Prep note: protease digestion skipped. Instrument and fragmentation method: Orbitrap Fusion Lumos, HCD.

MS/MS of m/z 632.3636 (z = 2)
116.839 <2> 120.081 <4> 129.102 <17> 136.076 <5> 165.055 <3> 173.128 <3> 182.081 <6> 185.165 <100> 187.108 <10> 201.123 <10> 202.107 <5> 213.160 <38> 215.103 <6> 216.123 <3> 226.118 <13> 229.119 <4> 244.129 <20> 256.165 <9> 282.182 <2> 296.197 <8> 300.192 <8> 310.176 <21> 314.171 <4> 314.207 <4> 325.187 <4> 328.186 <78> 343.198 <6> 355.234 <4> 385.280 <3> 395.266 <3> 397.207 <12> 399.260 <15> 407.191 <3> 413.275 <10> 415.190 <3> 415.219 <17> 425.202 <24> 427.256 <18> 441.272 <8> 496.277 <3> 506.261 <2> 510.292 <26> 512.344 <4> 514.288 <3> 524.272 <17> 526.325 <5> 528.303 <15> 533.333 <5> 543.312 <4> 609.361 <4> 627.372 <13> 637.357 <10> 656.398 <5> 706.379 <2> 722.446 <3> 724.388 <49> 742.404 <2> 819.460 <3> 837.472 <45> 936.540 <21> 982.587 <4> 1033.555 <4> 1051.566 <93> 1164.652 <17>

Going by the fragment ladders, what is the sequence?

Taking the precursor at m/z 632.3636 with its charge of 2+, we get a neutral mass of 1262.713 Da.

Beginning at water plus a proton (19.018), read the y ions from the C-terminus:
y1 182.081: +163.063 = Y
y2 310.176: +128.095 = K
y3 425.202: +115.026 = D
y4 524.272: +99.070 = V
y5 637.357: +113.085 = L/I
y6 724.388: +87.031 = S
y7 837.472: +113.084 = L/I
y8 936.540: +99.068 = V
y9 1051.566: +115.026 = D
y10 1164.652: +113.086 = L/I
The last y ion falls 99.07 short of MH+, which corresponds to V

Beginning at a proton (1.007), read the b ions from the N-terminus:
b2 213.160: +212.153 = a gap that could be L/I + V
b3 328.186: +115.026 = D
b4 427.256: +99.070 = V
b6 627.372: +200.116 = a gap that could be L/I + S, or T + V

Assigned peptide VLDVISLVDKY, theoretical mass 1262.712 Da. The masses do not tell L from I, so that choice is not read from the ladders.

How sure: 99%
Marked peaks:
136.076: Y immonium
173.128: IS-CO internal
182.081: y1
185.165: a2
187.108: DV-CO internal
201.123: IS internal
213.160: b2
215.103: DV internal
229.119: LD internal
244.129: DK internal
296.197: ISL-H2O internal
300.192: a3
310.176: y2
314.207: ISL internal
328.186: b3
343.198: VDK internal
399.260: a4
407.191: y3-H2O
413.275: VISL internal
415.219: DVIS internal
425.202: y3
427.256: b4
441.272: LDVI internal
506.261: y4-H2O
524.272: y4
609.361: b6-H2O
627.372: b6
637.357: y5
706.379: y6-H2O
722.446: b7-H2O
724.388: y6
819.460: y7-H2O
837.472: y7
936.540: y8
1033.555: y9-H2O
1051.566: y9
1164.652: y10